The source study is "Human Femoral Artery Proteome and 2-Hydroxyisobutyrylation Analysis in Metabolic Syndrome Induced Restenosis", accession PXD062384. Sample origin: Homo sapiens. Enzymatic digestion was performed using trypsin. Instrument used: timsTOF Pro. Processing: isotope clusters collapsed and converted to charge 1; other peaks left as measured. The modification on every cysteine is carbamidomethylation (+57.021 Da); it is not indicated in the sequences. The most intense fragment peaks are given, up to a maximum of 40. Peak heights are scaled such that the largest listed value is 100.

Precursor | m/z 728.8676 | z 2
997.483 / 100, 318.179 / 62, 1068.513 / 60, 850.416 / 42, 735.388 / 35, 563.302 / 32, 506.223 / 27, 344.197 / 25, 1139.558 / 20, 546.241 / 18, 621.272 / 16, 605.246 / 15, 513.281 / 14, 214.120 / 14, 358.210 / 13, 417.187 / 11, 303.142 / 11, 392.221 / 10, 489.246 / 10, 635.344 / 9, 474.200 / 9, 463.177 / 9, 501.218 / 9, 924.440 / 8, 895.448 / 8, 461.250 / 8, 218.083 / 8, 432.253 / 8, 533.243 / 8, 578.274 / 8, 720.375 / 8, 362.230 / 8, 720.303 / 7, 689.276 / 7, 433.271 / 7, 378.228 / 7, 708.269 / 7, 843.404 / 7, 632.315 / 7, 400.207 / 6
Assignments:
- b(3), 318.179
- int DTAW, 474.200
- y(4), 563.302
- y(6), 735.388
- y(7), 850.416
- y(8), 997.483
- y(9), 1068.513
- y(10), 1139.558
Interpretation: GFLAAFDTAWMVK
Match probability: 0.99
Alternative assignments: none in contention
Formula: C70H101N15O17S
Theoretical neutral mass: 1455.7221 Da
Intensity explained: 52%
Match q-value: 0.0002
Organism: Homo sapiens
Neutral mass: 1455.721 Da